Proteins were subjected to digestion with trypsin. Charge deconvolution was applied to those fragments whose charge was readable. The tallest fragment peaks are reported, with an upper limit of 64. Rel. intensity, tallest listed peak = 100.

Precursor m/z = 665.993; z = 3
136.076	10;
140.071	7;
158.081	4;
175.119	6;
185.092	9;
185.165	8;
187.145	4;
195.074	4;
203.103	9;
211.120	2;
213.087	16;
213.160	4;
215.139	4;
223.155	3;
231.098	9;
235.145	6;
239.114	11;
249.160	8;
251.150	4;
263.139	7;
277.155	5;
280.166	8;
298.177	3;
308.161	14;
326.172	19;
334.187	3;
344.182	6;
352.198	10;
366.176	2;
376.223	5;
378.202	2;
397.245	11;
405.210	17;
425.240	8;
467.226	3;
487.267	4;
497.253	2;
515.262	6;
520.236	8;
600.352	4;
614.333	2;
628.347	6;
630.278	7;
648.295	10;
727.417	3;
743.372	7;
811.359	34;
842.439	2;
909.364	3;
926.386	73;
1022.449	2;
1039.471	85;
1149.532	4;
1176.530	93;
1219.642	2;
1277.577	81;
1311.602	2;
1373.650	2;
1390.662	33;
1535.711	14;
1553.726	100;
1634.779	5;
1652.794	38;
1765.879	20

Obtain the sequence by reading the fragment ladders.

For precursor m/z 665.993 and charge 3+: neutral mass 1994.957 Da.

y ions in order from the C-terminus, measured from water plus a proton (19.018):
y1 175.119: +156.101 = R
y3 405.210: +230.091 = a gap consistent with E + T, or M + V
y4 520.236: +115.026 = D
y5 648.295: +128.059 = Q
y6 811.359: +163.064 = Y
y7 926.386: +115.027 = D
y8 1039.471: +113.085 = L/I
y9 1176.530: +137.059 = H
y10 1277.577: +101.047 = T
y11 1390.662: +113.085 = L/I
y12 1553.726: +163.064 = Y
y13 1652.794: +99.068 = V
y14 1765.879: +113.085 = L/I
Beyond the last y ion, up to the whole peptide (MH+): 230.09 = a gap consistent with E + T

b series read N-terminus first; origin at a proton (1.007):
b2 231.098: +230.091 = a gap consistent with E + T, or M + V
b3 344.182: +113.084 = L/I

Result: [230.091 Da]LVYLTHLDYQD[230.091 Da]R, incomplete where a mass is shown. Mass does not tell L from I, so L stands for either.

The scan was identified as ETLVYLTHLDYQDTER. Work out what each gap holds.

- ET: calculated 230.090, observed 230.091
- TE: calculated 230.090, observed 230.091
Peptide mass: 1994.959 Da (calculated).

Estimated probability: 99%
Peaks accounted for: immonium Y = 136.076, y1 = 175.119, internal-LV-CO = 185.165, internal-TL-CO = 187.145, a2 = 203.103, internal-TH-CO = 211.120, b2-H2O = 213.087, internal-LV = 213.160, internal-TL = 215.139, internal-HL-CO = 223.155, b2 = 231.098, internal-VY-CO = 235.145, internal-TH = 239.114, internal-YL-CO = 249.160, internal-HL = 251.150, internal-VY = 263.139, internal-YL = 277.155, b3-H2O = 326.172, internal-LTH-H2O = 334.187, b3 = 344.182, internal-LTH = 352.198, internal-HLD = 366.176, internal-LVY = 376.223, internal-YLT = 378.202, y3 = 405.210, b4-H2O = 425.240, internal-THLD = 467.226, internal-YLTH = 515.262, y4 = 520.236, y5 = 648.295, y6 = 811.359, y7-NH3 = 909.364, y7 = 926.386, y8-NH3 = 1022.449, y8 = 1039.471, y9 = 1176.530, y10 = 1277.577, y11 = 1390.662, y12-H2O = 1535.711, y12 = 1553.726, y13-H2O = 1634.779, y13 = 1652.794, y14 = 1765.879